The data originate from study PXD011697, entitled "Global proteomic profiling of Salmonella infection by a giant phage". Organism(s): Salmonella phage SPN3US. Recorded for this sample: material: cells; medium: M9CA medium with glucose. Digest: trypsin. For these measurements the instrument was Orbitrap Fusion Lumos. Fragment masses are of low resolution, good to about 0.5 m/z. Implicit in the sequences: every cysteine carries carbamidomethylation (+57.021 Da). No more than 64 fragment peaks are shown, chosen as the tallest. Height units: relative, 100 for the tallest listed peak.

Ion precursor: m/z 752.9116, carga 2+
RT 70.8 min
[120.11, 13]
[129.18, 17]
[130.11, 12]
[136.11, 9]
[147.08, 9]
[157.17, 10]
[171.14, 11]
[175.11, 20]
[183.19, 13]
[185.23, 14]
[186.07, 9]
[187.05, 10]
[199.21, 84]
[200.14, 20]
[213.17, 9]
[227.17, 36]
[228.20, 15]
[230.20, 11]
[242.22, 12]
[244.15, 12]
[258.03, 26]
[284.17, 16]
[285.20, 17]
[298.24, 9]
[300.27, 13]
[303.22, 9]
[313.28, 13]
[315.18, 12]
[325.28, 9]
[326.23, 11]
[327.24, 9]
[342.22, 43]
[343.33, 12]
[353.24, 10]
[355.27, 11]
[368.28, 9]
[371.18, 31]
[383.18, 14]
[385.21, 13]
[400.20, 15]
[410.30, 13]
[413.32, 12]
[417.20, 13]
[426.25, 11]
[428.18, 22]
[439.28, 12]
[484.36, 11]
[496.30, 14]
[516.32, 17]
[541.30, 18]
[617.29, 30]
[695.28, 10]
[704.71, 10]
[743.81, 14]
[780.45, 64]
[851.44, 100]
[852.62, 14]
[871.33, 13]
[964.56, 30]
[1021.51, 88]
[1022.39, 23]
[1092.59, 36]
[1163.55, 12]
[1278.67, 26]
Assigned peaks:
mz,ion
175.11,y1+
303.22,y2+
417.20,y3+
516.32,y4+
617.29,y5+
780.45,y6+
851.44,y7+
426.25,y7++
964.56,y8+
1021.51,y9+
1092.59,y10+
1163.55,y11+
1278.67,y12+
227.17,b2+
342.22,b3+
413.32,b4+
484.36,b5+
541.30,b6+
157.17,y1-H2O+
285.20,y2-H2O+
400.20,y3-NH3+
199.21,a2+
385.21,a4+
743.81,p-H2O++
136.11,imm Y
852.62,y7+ isotope
1022.39,y9+ isotope
Candidate peptides:
1) LLDAAGIAYTVNQR	99%
Modified residues: none
Molecular formula: C66H109N19O21
Theoretical neutral mass: 1503.8045 Da
Explained intensity: 61%
Bond coverage: 12 of 13
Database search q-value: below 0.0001
Order not fixed by the main ion series: none